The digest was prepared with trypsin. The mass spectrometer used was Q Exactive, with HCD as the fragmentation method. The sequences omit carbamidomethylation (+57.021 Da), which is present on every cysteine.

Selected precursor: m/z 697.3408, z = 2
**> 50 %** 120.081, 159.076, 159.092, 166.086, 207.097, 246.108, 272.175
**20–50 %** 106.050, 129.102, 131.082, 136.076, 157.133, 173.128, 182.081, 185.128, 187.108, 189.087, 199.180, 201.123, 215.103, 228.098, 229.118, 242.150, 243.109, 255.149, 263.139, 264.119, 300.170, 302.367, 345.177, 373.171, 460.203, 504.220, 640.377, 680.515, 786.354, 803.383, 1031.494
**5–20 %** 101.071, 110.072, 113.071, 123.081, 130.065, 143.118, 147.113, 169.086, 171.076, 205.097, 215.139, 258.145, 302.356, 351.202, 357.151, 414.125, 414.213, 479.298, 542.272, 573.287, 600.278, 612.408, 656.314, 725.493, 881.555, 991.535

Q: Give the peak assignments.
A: y1 at 106.05, y2 at 207.10, y3 at 264.12, b2 at 300.17, b3 at 414.21, b4 at 542.27, b5 at 656.31, b6 at 803.38, b8 at 1031.49, y2-H2O at 189.09, y3-H2O at 246.11, y4-H2O at 345.18, y5-H2O at 460.20, y6-H2O at 573.29, b6-NH3 at 786.35, a2 at 272.18, int VGT at 258.15, int NQN at 357.15, int DVGT at 373.17, int NQNF at 504.22, immonium Q at 101.07, immonium F at 120.08, immonium W at 159.09

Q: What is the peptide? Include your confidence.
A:
* WLNQNFIDVGTS	high

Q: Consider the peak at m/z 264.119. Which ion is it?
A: m/z: 264.119 | Ion: y3 | Description: the last 3 residues (GTS), charge 1+

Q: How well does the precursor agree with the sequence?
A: Referenced to the computed m/z of 697.3410, the error is -0.2 ppm.

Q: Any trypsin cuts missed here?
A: No.

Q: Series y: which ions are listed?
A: y1, y2 and y3.